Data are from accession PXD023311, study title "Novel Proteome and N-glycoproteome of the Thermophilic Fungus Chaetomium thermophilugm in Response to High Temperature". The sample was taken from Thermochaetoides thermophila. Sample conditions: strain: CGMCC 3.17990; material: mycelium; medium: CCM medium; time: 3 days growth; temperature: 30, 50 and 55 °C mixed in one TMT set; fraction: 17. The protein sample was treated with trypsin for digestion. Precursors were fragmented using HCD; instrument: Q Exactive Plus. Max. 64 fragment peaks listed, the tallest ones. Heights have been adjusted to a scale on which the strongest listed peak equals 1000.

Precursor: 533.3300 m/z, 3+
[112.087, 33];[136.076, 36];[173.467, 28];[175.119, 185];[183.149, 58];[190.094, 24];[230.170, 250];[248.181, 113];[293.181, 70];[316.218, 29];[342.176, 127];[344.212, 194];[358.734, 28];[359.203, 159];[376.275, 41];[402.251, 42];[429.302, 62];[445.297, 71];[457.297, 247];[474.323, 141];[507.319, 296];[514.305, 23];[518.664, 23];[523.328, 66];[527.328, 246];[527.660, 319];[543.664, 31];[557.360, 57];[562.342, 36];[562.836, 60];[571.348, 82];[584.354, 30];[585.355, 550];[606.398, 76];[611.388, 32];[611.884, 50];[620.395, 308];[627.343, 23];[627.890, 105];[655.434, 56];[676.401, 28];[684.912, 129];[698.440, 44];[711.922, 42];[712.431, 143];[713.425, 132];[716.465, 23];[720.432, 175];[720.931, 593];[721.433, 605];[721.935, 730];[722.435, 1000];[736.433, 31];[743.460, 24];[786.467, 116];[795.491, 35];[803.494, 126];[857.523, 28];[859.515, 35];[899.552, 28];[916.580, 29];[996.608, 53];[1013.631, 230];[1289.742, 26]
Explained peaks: 175.119 y1; 359.203 y3; 716.465 y4; 358.734 y4^2+; 803.494 y5; 402.251 y5^2+; 916.580 y6; 1013.631 y7; 507.319 y7^2+; 571.348 y8^2+; 627.890 y9^2+; 344.212 b1; 457.297 b2; 585.355 b3; 795.491 b5; 620.395 b7^2+; 712.431 b9^2+; 342.176 y3-17; 786.467 y5-17; 899.552 y6-17; 996.608 y7-17; 562.342 y8-18^2+; 562.836 y8-17^2+; 611.388 b7-18^2+; 611.884 b7-17^2+; 316.218 a1; 429.302 a2; 557.360 a3; 527.328 prec-18^3+; 527.660 prec-17^3+; 445.297 internal SK[TMT6plex]; 655.434 internal PISK[TMT6plex]; 112.087 imm(R-17); 230.170 cleaved tag
Candidate: [TMT6plex]-NLQPISK[TMT6plex]PSR - very high
Theoretical neutral mass: 1596.9717 Da | Precursor mass error: -2.2 ppm | Matched intensity: 50% | Bond coverage: 8 of 9 | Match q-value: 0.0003 | From protein: Ribosomal protein S8-like protein (CTHT_0055170, G0SBX8) | Species: Chaetomium thermophilum | Neutral mass: 1596.968 Da